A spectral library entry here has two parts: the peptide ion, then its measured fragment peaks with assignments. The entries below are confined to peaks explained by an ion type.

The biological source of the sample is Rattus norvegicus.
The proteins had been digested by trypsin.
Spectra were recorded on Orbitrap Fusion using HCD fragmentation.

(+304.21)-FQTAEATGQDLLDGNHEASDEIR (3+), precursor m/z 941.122
158.092	13	y(1)-NH3
173.092	13	int(TA)
175.119	62	y(1)
186.087	11	int(GQ)
201.087	20	int(AE)
201.123	12	int(DL-CO)
229.118	9	int(DL)
244.093	17	int(QD)
267.109	9	int(HE)
288.203	92	y(2)
301.114	31	int(GQD)
302.135	11	int(TAE)
305.214	19	whole tag
402.162	31	int(TGQD)
417.245	69	y(3)
424.158	9	int(DGNH)
424.288	15	a(1)
452.283	57	b(1)
478.725	23	y(8) 2+
532.272	14	y(4)
555.745	10	y(10)-NH3 2+
564.257	21	y(10) 2+
580.341	68	b(2)
619.305	35	y(5)
621.771	10	y(11) 2+
663.378	25	b(3)-H2O
681.389	57	b(3)
690.341	92	y(6)
734.416	17	b(4)-H2O
752.426	72	b(4)
801.373	11	y(7)-H2O
819.384	62	y(7)
881.469	100	b(5)
952.505	67	b(6)
956.443	40	y(8)
1035.543	9	b(7)-H2O
1053.553	27	b(7)
1070.486	10	y(9)
1110.575	13	b(8)
1127.507	86	y(10)
1242.535	67	y(11)
1353.659	19	b(10)
1355.618	27	y(12)
1468.702	10	y(13)
1469.705	13	y(13) isotope
1583.729	9	y(14)
Probability correct: 99%